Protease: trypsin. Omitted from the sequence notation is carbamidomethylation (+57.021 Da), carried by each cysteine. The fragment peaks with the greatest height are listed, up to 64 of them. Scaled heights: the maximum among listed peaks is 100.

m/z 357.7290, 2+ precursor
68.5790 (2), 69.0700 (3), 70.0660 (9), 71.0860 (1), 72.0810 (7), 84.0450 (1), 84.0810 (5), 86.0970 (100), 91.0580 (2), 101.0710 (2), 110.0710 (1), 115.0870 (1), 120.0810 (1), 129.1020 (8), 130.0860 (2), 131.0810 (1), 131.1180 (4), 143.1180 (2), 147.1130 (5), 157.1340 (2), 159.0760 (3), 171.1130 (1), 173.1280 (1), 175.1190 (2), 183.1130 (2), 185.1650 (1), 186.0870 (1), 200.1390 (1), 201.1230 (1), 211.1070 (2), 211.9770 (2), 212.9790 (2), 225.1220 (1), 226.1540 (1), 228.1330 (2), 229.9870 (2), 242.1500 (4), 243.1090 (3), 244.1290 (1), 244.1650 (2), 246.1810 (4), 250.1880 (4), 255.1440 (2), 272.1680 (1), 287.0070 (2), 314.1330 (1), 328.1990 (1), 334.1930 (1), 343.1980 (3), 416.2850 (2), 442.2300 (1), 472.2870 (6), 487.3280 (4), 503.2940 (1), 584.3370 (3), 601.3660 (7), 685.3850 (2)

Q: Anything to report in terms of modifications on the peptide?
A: No, none to report.

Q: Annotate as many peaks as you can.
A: imm. V (72.08), imm. K-17 (84.08), imm. L/I (86.10), y1-18 (129.10), y1-17 (130.09), int(GI-28) (143.12), y1 (147.11), int(GI) (171.11), int(NA) (186.09), a2 (200.14), b2-17 (211.11), b2 (228.13), int(AGI) (242.15), int(NAG) (243.11), y5(2+) (244.17), y2 (246.18), y4 (416.29), y5 (487.33), y6-17 (584.34), y6 (601.37)

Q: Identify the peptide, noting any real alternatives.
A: {"INAGIVK": "90%"}